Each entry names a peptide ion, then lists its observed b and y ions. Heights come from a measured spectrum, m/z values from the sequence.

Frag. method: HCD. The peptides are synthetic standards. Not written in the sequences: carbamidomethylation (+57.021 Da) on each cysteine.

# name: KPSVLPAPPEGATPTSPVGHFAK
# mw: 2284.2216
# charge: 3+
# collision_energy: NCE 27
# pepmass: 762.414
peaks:
	147.113	3 = y1
	218.150	1 = y2
	226.155	3 = b2
	347.218	1 = b7++
	365.218	4 = y3
	378.214	4 = y7++
	395.745	4 = b8++
	412.255	5 = b4
	421.730	4 = y8++
	444.271	2 = b9++
	472.253	2 = y9++
	502.277	2 = y4
	508.792	3 = b10++
	520.780	68 = y10++
	525.340	18 = b5
	537.303	12 = b11++
	571.304	19 = y11++
	572.822	26 = b12++
	623.346	30 = b13++
	635.333	5 = y13++
	693.429	49 = b7
	722.396	3 = b15++
	755.420	24 = y7
	790.482	6 = b8
	796.907	36 = y16++
	832.426	2 = y17++
	842.452	15 = y8
	880.952	8 = y18++
	937.494	2 = y19++
	943.500	10 = y9
	961.013	2 = b20++
	1016.578	8 = b10
	1034.547	2 = b21++
	1040.552	100 = y10
	1073.599	5 = b11
	1079.071	2 = y22++
	1141.600	10 = y11
	1144.636	15 = b12
	1212.637	2 = y12
	1245.684	28 = b13
	1269.659	5 = y13
	1398.701	2 = y14
	1495.754	5 = y15

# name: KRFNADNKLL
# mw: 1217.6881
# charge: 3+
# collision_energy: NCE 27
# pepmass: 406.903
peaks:
	132.102	66 = y1
	216.640	1 = b3++
	245.186	23 = y2
	273.661	4 = b4++
	285.203	3 = b2
	309.180	4 = b5++
	337.198	3 = y6++
	366.693	20 = b6++
	373.281	7 = y3
	423.714	12 = b7++
	432.272	6 = b3
	467.753	2 = y8++
	487.324	20 = y4
	487.762	100 = b8++
	544.304	74 = b9++
	545.804	13 = y9++
	546.315	13 = b4
	602.351	20 = y5
	617.352	6 = b5
	673.388	8 = y6
	732.379	24 = b6
	787.431	1 = y7
	846.422	28 = b7
	974.517	5 = b8

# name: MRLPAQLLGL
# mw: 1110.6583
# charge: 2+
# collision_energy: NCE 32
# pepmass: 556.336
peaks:
	132.102	14 = y1
	189.123	30 = y2
	285.165	4 = b5++
	288.149	4 = b2
	302.207	8 = y3
	349.194	35 = b6++
	401.233	5 = b3
	405.736	24 = b7++
	462.278	2 = b8++
	490.789	2 = b9++
	569.323	15 = b5
	697.381	91 = b6
	810.465	100 = b7
	923.549	30 = b8
	980.571	18 = b9

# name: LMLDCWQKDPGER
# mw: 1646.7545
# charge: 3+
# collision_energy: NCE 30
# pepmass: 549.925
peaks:
	175.119	9 = y1
	245.132	14 = b2
	458.236	100 = y4
	508.251	3 = y8++
	573.263	7 = y5
	588.267	20 = y9++
	645.780	21 = y10++
	701.358	8 = y6
	702.322	70 = y11++
	767.842	31 = y12++
	829.416	8 = y7
	947.411	9 = b7
	1015.496	4 = y8
	1175.526	1 = y9

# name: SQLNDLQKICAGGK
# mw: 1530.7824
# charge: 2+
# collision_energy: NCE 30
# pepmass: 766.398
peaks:
	147.113	10 = y1
	204.134	11 = y2
	216.098	100 = b2
	261.156	24 = y3
	329.182	18 = b3
	332.193	24 = y4
	443.225	4 = b4
	487.776	2 = y9++
	492.223	44 = y5
	545.290	3 = y10++
	558.252	11 = b5
	602.311	18 = y11++
	605.308	28 = y6
	658.853	43 = y12++
	671.336	5 = b6
	722.882	5 = y13++
	733.403	29 = y7
	799.394	5 = b7
	861.461	23 = y8
	927.489	3 = b8
	974.545	19 = y9
	1040.573	10 = b9
	1089.572	21 = y10
	1200.604	4 = b10
	1203.615	34 = y11
	1271.641	3 = b11
	1316.699	22 = y12
	1328.663	2 = b12
	1385.684	2 = b13

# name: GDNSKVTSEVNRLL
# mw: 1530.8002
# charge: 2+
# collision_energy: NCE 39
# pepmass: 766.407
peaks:
	173.056	11 = b2
	245.186	2 = y2
	287.099	11 = b3
	374.131	18 = b4
	401.287	5 = y3
	502.226	3 = b5
	515.330	11 = y4
	579.846	3 = y10++
	601.294	12 = b6
	614.398	20 = y5
	644.318	2 = b12++
	702.342	2 = b7
	743.441	11 = y6
	830.473	34 = y7
	931.521	100 = y8
	1030.589	77 = y9
	1158.684	14 = y10
	1245.716	5 = y11

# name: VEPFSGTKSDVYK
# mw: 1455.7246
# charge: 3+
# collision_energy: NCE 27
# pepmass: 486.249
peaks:
	147.113	5 = y1
	229.118	19 = b2
	310.176	3 = y2
	409.245	2 = y3
	449.237	1 = y8++
	492.753	6 = y9++
	566.288	9 = y10++
	611.304	2 = y5
	614.814	100 = y11++
	679.335	5 = y12++
	739.398	1 = y6
	897.468	2 = y8
	984.500	10 = y9
	1131.568	2 = y10

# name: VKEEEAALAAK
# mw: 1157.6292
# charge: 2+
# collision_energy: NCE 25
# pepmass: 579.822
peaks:
	147.113	6 = y1
	218.150	6 = y2
	228.171	33 = b2
	289.187	6 = y3
	357.213	10 = b3
	402.271	3 = y4
	471.251	2 = b9++
	473.308	4 = y5
	486.256	4 = b4
	530.288	57 = y10++
	544.345	7 = y6
	615.298	3 = b5
	673.388	10 = y7
	686.336	2 = b6
	757.373	3 = b7
	802.430	21 = y8
	870.457	4 = b8
	931.473	100 = y9
	941.494	5 = b9
	1012.531	6 = b10
	1059.568	2 = y10

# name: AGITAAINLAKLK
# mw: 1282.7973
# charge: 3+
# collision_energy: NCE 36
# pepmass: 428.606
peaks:
	129.066	23 = b2
	147.113	28 = y1
	242.150	9 = b3
	260.197	37 = y2
	343.198	9 = b4
	343.732	2 = y6++
	388.292	43 = y3
	400.274	9 = y7++
	414.235	6 = b5
	435.792	10 = y8++
	459.329	60 = y4
	471.311	3 = y9++
	485.272	3 = b6
	572.413	37 = y5
	686.456	100 = y6
	799.540	36 = y7
	870.577	41 = y8
	941.614	17 = y9
	1042.662	10 = y10